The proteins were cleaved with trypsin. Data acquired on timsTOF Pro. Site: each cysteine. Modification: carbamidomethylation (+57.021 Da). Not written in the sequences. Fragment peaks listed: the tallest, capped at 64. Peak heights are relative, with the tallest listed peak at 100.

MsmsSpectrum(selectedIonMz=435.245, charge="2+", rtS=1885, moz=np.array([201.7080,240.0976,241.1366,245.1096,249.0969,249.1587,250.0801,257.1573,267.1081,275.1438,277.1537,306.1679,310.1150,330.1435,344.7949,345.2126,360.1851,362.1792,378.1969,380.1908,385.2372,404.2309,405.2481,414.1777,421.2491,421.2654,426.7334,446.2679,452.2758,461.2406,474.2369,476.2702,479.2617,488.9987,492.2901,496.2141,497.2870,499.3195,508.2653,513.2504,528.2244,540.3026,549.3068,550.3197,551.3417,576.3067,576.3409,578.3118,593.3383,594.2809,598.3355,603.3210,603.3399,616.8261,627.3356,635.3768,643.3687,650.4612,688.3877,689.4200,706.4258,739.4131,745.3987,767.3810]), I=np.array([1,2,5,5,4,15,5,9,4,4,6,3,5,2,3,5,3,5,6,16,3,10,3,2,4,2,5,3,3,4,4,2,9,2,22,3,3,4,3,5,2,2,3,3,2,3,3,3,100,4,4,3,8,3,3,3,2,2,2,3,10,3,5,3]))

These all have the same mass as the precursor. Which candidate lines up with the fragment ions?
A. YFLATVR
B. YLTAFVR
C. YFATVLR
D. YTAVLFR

(B)

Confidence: fairly confident, 90%
Assignments:
  421.2491 y3
  492.2901 y4
  593.3383 y5
  706.4258 y6
  277.1537 b2
  378.1969 b3
  257.1573 y2-NH3
  404.2309 y3-NH3
  576.3067 y5-NH3
  360.1851 b3-H2O
  249.1587 a2
  426.7334 parent-NH3(2+)